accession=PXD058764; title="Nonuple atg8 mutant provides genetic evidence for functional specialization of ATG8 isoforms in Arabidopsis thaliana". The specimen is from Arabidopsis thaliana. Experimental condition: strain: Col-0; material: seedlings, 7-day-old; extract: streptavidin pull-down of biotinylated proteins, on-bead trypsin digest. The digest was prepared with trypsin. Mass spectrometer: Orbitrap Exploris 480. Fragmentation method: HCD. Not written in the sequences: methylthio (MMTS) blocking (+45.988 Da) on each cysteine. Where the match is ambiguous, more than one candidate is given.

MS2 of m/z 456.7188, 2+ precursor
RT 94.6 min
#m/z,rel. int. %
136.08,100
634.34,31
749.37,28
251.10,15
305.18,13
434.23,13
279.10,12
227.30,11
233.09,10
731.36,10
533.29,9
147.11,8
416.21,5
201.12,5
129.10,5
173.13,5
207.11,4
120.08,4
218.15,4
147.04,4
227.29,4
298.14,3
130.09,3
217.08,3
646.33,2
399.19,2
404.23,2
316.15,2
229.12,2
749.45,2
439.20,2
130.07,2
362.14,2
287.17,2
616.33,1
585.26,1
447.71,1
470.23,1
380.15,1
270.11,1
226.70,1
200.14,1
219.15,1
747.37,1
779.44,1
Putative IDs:
1) YDTVESAK 0.99
PTMs: none
Elemental formula: C39H61N9O16
Precursor mass error: -0.6 ppm
Explained intensity: 82%
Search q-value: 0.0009
Cleavage: one end was not made by the enzyme
Fragment assignments: 129.10: y1-H2O, 130.09: y1-NH3, 136.08: imm(Y), 147.11: y1, 200.14: y2-H2O, 201.12: y2-NH3, 217.08: DT internal, 218.15: y2, 229.12: VE internal, 251.10: a2, 279.10: b2, 287.17: y3-H2O, 298.14: DTV-H2O internal, 305.18: y3, 316.15: DTV internal, 362.14: b3-H2O, 380.15: b3, 416.21: y4-H2O, 434.23: y4, 447.71: parent-H2O 2+, 533.29: y5, 616.33: y6-H2O, 634.34: y6, 731.36: y7-H2O, 749.37: y7